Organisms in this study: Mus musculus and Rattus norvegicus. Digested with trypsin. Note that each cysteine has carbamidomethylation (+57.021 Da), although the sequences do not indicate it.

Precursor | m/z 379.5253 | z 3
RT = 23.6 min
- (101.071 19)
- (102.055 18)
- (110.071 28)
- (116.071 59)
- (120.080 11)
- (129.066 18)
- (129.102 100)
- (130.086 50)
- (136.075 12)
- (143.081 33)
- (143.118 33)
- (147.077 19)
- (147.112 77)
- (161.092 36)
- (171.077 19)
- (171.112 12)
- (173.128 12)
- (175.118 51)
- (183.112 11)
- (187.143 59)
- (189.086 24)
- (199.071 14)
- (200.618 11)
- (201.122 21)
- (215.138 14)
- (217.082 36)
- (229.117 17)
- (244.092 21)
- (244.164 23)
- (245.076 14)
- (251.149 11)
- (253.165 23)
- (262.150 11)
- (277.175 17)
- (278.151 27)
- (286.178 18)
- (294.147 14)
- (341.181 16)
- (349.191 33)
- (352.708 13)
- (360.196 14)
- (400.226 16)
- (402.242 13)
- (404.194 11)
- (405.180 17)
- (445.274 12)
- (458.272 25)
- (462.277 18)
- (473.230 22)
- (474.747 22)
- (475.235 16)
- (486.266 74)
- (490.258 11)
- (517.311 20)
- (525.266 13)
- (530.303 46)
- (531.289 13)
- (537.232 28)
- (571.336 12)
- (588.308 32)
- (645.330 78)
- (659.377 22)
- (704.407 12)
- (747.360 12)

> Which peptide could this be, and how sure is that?
STDENKIAMK (secure, 99%)

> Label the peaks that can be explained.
[(147.112, "y1"), (278.151, "y2"), (349.191, "y3"), (462.277, "y4"), (704.407, "y6"), (352.708, "y6++"), (474.747, "y8++"), (525.266, "y9++"), (189.086, "b2"), (129.102, "y1-H2O"), (130.086, "y1-NH3"), (171.077, "b2-H2O"), (161.092, "a2"), (102.055, "Imm-E")]

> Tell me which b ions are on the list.
b2.